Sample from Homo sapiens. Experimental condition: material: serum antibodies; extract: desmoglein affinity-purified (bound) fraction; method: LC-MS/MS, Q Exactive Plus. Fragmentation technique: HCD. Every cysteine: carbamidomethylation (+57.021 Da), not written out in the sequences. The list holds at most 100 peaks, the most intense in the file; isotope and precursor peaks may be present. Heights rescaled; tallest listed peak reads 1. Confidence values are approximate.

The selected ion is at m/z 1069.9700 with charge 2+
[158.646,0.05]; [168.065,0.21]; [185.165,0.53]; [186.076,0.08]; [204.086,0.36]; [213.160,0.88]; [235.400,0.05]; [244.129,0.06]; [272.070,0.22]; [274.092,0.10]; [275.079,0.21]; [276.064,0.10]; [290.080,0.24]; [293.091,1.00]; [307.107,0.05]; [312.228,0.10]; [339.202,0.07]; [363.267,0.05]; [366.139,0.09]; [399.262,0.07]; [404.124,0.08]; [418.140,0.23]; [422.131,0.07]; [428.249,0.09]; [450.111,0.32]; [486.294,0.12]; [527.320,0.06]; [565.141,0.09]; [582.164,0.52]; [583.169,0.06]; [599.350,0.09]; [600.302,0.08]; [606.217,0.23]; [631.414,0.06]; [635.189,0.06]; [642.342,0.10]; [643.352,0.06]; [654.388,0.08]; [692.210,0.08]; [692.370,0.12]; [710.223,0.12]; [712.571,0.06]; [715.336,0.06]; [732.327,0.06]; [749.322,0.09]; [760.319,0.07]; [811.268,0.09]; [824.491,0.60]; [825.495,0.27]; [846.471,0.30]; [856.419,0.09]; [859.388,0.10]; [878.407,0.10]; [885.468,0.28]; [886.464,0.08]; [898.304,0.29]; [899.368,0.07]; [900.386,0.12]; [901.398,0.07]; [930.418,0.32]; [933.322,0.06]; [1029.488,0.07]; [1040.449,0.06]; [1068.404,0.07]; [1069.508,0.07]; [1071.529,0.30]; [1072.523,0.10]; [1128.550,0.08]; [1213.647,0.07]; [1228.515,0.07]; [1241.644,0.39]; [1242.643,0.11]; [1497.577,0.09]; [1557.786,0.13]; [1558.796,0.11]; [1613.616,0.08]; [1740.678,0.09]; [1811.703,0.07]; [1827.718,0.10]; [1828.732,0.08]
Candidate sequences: {"LVVSGADKDGEGLSTQCECN": "99%"}
Modified residues: only the fixed ones; Mass error: -0.1 ppm; Order not fixed by the main ion series: L1-V2, G5-A6, K8-D9, G10-G12, C19-N20
Annotation: 293.091 y2; 213.160 b2; 185.165 a2; 582.164 y4; 1241.644 b13; 450.111 int. CEC; 898.304 y7; 885.468 b9; 290.080 int. CE; 418.140 int. QCE; 272.070 int. CE-H2O; 275.079 y2-H2O; 1557.786 b16; 710.223 y5; 1558.796 b16 13C; 1242.643 b13 13C; 312.228 b3; 642.342 b7; 1827.718 y17; 276.064 y2-NH3; 811.268 y6; 1497.577 y13; 1740.678 y16; 565.141 y4-NH3; 1828.732 y17 13C; 1128.550 b12; 404.124 y3-H2O; 886.464 b9 13C; 692.210 y5-H2O; 422.131 y3; 1213.647 a13; 399.262 b4; 583.169 y4 13C; 244.129 int. DK; 527.320 b6